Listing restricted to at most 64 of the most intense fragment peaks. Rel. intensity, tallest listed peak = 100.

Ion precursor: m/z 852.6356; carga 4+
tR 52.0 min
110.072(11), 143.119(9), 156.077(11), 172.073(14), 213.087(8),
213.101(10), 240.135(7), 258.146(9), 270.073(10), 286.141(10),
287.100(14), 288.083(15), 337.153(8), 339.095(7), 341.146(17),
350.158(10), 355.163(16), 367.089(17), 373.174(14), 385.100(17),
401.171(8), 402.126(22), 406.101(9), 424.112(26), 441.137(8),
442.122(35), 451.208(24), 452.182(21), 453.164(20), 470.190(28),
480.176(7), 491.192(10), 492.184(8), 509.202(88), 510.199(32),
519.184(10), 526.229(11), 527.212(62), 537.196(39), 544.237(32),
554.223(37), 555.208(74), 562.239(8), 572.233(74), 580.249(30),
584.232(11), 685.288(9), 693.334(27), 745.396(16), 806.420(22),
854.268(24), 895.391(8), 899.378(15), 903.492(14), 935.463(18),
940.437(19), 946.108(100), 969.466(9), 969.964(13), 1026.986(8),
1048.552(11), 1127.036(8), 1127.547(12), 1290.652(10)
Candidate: GNDDGIPDQENSLDFSEHFNQLELLETHGH, 0.99
Mods: none | Formula: C145H211N41O55 | Theoretical neutral mass: 3406.4974 Da | Precursor error: +4.7 ppm | Share of listed intensity explained: 59% | Protein match: Ankyrin repeat domain-containing protein 49 (ANKRD49, Q8WVL7) | Protein's organism: Homo sapiens | Neutral mass: 3406.513 Da | Residues the ladder does not order: G1-N2, G5-I6, P7-N11, S12-L13, F15-F19, N20-Q21
Fragment matches:
110.072(11) "immonium H", 143.119(9) "?", 156.077(11) "y1", 172.073(14) "b2", 213.087(8) "internal-PD",
213.101(10) "y2", 240.135(7) "?", 258.146(9) "?", 270.073(10) "b3-NH3", 286.141(10) "internal-DGI",
287.100(14) "b3", 288.083(15) "internal-DDG", 337.153(8) "?", 339.095(7) "?", 341.146(17) "internal-PDQ",
350.158(10) "y3", 355.163(16) "?", 367.089(17) "?", 373.174(14) "?", 385.100(17) "b4-NH3",
401.171(8) "internal-DDGI", 402.126(22) "b4", 406.101(9) "?", 424.112(26) "?", 441.137(8) "b5-H2O",
442.122(35) "b5-NH3", 451.208(24) "y4", 452.182(21) "?", 453.164(20) "?", 470.190(28) "internal-PDQE",
480.176(7) "?", 491.192(10) "?", 492.184(8) "?", 509.202(88) "?", 510.199(32) "?",
519.184(10) "?", 526.229(11) "?", 527.212(62) "?", 537.196(39) "?", 544.237(32) "a6",
554.223(37) "b6-H2O", 555.208(74) "b6-NH3", 562.239(8) "y5-H2O", 572.233(74) "b6", 580.249(30) "y5",
584.232(11) "internal-PDQEN", 685.288(9) "?", 693.334(27) "y6", 745.396(16) "?", 806.420(22) "y7",
854.268(24) "?", 895.391(8) "?", 899.378(15) "?", 903.492(14) "?", 935.463(18) "y8",
940.437(19) "?", 946.108(100) "y24 3+", 969.466(9) "y16 2+", 969.964(13) "y16 2+ 13C", 1026.986(8) "y17 2+",
1048.552(11) "y9", 1127.036(8) "y19 2+", 1127.547(12) "y19 2+ 13C", 1290.652(10) "y11"

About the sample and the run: The sample was prepared from Homo sapiens. The fragments were produced by HCD.